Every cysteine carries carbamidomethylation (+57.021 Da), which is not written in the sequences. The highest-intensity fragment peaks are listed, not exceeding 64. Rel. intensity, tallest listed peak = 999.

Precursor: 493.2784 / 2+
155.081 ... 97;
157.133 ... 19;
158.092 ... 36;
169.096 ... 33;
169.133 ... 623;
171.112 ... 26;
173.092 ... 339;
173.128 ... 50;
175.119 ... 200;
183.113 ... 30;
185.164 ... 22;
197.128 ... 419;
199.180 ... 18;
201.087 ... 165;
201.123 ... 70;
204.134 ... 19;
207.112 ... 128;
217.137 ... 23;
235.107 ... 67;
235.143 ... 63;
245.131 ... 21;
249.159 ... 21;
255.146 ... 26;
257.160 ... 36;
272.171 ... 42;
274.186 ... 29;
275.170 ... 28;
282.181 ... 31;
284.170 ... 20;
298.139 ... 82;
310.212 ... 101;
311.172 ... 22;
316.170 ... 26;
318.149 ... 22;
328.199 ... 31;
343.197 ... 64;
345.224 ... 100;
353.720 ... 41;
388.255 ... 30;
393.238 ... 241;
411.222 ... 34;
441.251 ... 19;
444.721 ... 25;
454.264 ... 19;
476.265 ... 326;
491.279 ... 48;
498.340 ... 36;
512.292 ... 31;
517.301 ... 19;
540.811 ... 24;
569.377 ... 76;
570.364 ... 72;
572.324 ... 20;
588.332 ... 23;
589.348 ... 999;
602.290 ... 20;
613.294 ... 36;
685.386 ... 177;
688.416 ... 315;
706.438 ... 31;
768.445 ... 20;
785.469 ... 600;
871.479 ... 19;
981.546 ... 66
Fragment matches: y1 175.12, y2 274.19, y3 345.22, y4 476.27, y5 589.35, y6 688.42, y7 785.47, y7²⁺ 393.24, b2 201.09, b3 298.14, y1-NH3 158.09, y2-NH3 257.16, y3-NH3 328.20, y5-NH3 572.32, y7-NH3 768.45, a2 173.09, int(PV-CO) 169.13, int(AV) 171.11, int(PV) 197.13, int(LM-CO) 217.14, int(LM) 245.13, int(PVL) 310.21, int(LMA) 316.17, int(PVLM) 441.25, int(PVLMA) 512.29
Proposed sequence: AEPVLMAVR
Confidence: firm, 99%
Modified residues: none | Calculated mass: 984.5426 Da | Precursor mass error: -0.4 ppm | Cleavages seen: 7 of 8 | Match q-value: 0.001 | Species: Ruegeria pomeroyi | Measured neutral mass: 984.542 Da

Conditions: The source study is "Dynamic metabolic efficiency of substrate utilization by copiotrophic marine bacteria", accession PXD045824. The study's record names Alteromonas macleodii and Ruegeria pomeroyi DSS-3. The sample: strain: DSS-3; material: cells; medium: acetate. The proteins underwent trypsin digestion. Mass spectrometer: Orbitrap Fusion.